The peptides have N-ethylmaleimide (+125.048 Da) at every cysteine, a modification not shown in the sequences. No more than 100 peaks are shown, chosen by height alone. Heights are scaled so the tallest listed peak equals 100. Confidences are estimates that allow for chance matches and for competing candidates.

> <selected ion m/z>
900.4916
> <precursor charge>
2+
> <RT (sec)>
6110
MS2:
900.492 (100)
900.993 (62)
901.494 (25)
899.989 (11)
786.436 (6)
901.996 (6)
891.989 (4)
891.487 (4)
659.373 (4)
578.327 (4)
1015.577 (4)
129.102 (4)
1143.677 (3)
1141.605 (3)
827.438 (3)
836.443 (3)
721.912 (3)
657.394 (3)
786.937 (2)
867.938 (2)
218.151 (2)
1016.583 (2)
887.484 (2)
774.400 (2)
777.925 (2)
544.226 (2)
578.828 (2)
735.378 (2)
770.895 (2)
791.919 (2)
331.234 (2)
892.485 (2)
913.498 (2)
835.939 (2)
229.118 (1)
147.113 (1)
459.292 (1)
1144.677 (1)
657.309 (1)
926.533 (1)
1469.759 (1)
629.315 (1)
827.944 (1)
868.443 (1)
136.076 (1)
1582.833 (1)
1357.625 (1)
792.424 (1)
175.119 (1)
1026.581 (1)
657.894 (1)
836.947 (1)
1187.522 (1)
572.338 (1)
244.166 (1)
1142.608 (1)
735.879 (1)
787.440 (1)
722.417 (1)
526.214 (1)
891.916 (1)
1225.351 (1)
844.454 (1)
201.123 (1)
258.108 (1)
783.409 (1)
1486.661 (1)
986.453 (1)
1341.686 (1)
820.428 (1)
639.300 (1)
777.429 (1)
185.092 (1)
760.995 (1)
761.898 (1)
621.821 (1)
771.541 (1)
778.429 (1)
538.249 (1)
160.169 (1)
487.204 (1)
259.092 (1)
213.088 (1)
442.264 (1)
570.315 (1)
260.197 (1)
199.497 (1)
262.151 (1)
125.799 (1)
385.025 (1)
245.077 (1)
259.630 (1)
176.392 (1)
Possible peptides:
1. LDEEGIKKLDAEQIAK, probability 99%
Modifications: none; Formula: C78H134N20O28; Calculated mass: 1798.9676 Da; Intensity explained: 86%; Bonds covered: 13 of 15; Measured neutral mass: 1798.969 Da; Residues the ladder does not order: L1-D2, A11-E12
Annotation: [(129.102, "y1-H2O"), (147.113, "y1"), (201.123, "a2"), (218.151, "y2"), (229.118, "b2"), (245.077, "internal DE"), (258.108, "internal EQ"), (259.092, "internal EE"), (331.234, "y3"), (442.264, "y4-NH3"), (459.292, "y4"), (487.204, "b4"), (526.214, "b5-H2O"), (544.226, "b5"), (572.338, "y10^2"), (629.315, "a6"), (639.300, "b6-H2O"), (657.309, "b6"), (657.394, "y12^2"), (657.894, "y12^2 M+1"), (659.373, "y6"), (721.912, "y13^2"), (722.417, "y13^2 M+1"), (735.378, "b13^2"), (735.879, "b13^2 M+1"), (774.400, "y7"), (777.429, "y14-H2O^2"), (777.925, "y14-NH3^2"), (778.429, "y14-NH3^2 M+1"), (783.409, "b14-NH3^2"), (786.436, "y14^2"), (786.937, "y14^2 M+1"), (787.440, "y14^2 M+2"), (791.919, "b14^2"), (792.424, "b14^2 M+1"), (827.438, "b15^2"), (827.944, "b15^2 M+1"), (887.484, "y8"), (891.487, "prec-H2O^2"), (891.989, "prec-H2O^2 M+1"), (892.485, "prec-H2O^2 M+2"), (900.492, "prec^2"), (900.993, "prec^2 M+1"), (901.494, "prec^2 M+2"), (901.996, "prec^2 M+3"), (913.498, "b8"), (1015.577, "y9"), (1016.583, "y9 M+1"), (1026.581, "b9"), (1141.605, "b10"), (1142.608, "b10 M+1"), (1143.677, "y10"), (1144.677, "y10 M+1"), (1341.686, "b12"), (1469.759, "b13"), (1582.833, "b14")]

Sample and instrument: Sample origin: Drosophila melanogaster. Sample details: strain: S2R+; material: cells; genotype: control knockdown (lacZ dsRNA). The peptides come from proteins digested with trypsin. Data were collected with HCD fragmentation on Q Exactive Plus.